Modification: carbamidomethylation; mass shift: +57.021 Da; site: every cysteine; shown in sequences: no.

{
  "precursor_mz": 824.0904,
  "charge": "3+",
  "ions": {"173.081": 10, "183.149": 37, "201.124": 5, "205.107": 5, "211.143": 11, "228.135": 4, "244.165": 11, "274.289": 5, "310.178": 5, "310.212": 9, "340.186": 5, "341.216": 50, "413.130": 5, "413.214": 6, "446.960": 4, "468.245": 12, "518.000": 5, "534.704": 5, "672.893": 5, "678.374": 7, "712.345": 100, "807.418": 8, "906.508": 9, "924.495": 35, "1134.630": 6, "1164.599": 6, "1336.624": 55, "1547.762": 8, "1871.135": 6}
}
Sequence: (-18.01)-EKIDPLEVEEGDPIVLPCNPPK (about even, 50%)
Annotation: 183.149: int PL-CO; 211.143: int PL; 228.135: y4²⁺; 244.165: y2; 310.212: int PIV; 340.186: int PLE; 341.216: y3; 413.214: y7²⁺; 468.245: b4; 678.374: b6; 712.345: y6; 807.418: b7; 906.508: b8; 924.495: y8; 1134.630: y10; 1164.599: b10; 1336.624: b12; 1547.762: y14-NH3

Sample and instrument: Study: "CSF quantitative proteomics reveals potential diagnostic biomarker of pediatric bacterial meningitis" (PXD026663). This sample is of Homo sapiens origin. Sample details: material: cerebrospinal fluid. The protein sample was treated with trypsin for digestion. The spectra were recorded on Q Exactive. Multiply charged fragments may be listed at their singly charged m/z, since the data were charge-deconvoluted.